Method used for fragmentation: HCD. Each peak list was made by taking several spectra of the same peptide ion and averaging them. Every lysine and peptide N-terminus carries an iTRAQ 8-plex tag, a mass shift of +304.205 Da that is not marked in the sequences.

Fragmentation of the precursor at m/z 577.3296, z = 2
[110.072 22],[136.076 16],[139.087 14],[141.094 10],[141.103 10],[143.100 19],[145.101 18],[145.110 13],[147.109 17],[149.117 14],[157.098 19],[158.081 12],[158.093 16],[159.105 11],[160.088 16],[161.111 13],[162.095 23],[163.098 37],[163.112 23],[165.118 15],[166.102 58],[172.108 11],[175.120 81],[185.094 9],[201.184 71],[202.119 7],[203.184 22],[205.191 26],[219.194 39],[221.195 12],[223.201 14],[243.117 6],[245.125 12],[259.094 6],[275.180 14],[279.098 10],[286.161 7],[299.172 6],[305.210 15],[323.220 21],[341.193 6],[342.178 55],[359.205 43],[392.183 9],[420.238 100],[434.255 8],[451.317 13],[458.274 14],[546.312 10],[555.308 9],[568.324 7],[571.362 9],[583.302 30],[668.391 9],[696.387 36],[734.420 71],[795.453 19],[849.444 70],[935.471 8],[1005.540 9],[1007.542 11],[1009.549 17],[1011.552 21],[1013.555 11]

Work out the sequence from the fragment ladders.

With a charge of 2+, the precursor at m/z 577.3296 amounts to 1152.645 Da as a neutral molecule.

Reading the y ions from the C-terminus, with water plus a proton (19.018) as the start:
y1 175.120: +156.102 = R
y3 359.205: +184.085 = a gap (could be P + S, in either order)
y4 458.274: +99.069 = V
y5 571.362: +113.088 = L/I
y6 734.420: +163.058 = Y
What is left from the last y ion to MH+: 419.23 = D with the terminal +304.21

b series from the N-terminal end, starting value H+ (1.007):
b1 420.238: +419.231 = D with the terminal +304.21
b2 583.302: +163.064 = Y
b3 696.387: +113.085 = L/I
b4 795.453: +99.066 = V
Delta mass, final b ion to full peptide (MH+ minus water): 340.19 = a gap of unknown composition

These singly charged ions give only part of the sequence: DYLV[184.085 Da]R. Leu and Ile weigh the same, so both are written L.

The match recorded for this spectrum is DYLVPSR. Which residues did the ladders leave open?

184.085 = PS (calculated 184.085)
Total: 1152.645 Da calculated, 1152.645 Da from the precursor.

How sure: 0.99
Peak assignments: 136.076 (imm(Y)), 158.093 (y1-NH3), 175.120 (y1), 245.125 (y2-NH3), 305.210 (cleaved tag), 341.193 (y3-H2O), 342.178 (y3-NH3), 359.205 (y3), 420.238 (b1), 458.274 (y4), 555.308 (a2), 568.324 (parent-H2O 2+), 571.362 (y5), 583.302 (b2), 668.391 (a3), 696.387 (b3), 734.420 (y6), 795.453 (b4)